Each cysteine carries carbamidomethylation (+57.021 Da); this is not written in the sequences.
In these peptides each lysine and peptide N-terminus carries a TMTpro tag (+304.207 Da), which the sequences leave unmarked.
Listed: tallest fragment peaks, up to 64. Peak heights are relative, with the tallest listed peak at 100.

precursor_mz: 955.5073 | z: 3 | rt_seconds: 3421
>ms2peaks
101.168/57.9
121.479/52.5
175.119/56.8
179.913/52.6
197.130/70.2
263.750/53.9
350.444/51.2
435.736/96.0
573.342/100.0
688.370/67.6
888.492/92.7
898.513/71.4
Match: GGPGDISPVMLPNSQPDLPDVWLR
How sure: 60%
Neutral mass: 2863.500 Da
Annotation: 573.342 -> b4 | 888.492 -> b7 | 898.513 -> y7 | 197.130 -> internal PV | 688.370 -> b5 | 175.119 -> y1

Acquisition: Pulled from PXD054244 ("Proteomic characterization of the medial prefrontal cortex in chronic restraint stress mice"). Sampled organism(s): Mus musculus. The sample: material: medial prefrontal cortex. Protease: trypsin. Spectra from Orbitrap Fusion Lumos.